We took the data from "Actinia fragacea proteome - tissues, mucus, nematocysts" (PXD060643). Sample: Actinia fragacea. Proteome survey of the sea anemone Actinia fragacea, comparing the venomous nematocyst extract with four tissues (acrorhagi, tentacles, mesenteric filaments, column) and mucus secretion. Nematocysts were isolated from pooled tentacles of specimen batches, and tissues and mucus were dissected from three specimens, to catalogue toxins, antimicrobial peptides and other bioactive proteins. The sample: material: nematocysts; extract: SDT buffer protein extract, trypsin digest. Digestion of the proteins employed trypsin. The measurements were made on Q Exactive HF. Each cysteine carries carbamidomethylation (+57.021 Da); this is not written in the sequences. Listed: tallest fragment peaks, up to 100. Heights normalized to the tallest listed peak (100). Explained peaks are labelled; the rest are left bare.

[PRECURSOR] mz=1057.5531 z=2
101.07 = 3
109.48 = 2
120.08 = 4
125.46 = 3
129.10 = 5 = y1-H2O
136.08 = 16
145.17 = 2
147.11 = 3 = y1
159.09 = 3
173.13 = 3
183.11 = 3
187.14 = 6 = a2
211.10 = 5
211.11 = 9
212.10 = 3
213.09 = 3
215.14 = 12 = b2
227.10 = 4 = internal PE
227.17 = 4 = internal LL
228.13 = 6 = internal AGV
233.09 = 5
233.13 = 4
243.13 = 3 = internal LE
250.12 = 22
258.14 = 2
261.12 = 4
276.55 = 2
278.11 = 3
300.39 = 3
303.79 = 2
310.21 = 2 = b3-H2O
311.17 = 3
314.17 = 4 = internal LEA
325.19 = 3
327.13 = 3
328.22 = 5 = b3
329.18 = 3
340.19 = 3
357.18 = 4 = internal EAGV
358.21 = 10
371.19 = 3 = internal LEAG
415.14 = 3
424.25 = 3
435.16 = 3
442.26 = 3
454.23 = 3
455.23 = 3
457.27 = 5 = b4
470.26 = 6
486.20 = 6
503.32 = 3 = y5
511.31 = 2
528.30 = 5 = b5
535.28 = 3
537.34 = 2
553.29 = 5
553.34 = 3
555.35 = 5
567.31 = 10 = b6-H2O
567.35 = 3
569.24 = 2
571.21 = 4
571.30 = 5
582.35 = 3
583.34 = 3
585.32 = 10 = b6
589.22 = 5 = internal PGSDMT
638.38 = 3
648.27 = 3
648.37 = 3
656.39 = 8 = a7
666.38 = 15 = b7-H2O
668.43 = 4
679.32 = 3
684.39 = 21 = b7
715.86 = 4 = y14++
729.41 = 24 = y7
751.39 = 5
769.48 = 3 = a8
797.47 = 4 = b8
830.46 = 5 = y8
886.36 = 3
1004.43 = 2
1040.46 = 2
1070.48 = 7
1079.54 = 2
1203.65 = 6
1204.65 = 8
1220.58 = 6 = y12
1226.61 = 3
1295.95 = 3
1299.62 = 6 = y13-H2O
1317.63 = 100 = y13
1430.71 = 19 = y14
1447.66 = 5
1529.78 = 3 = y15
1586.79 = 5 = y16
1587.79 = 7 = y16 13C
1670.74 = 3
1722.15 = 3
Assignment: TLLEAGVIPGSDMTPEAALTK (confident, 99%)
Theoretical neutral mass: 2113.0977 Da | Matched intensity: 55% | Source protein: asparaginase (LOC116296396, A0A6P8HV36) | Position in protein: 337-357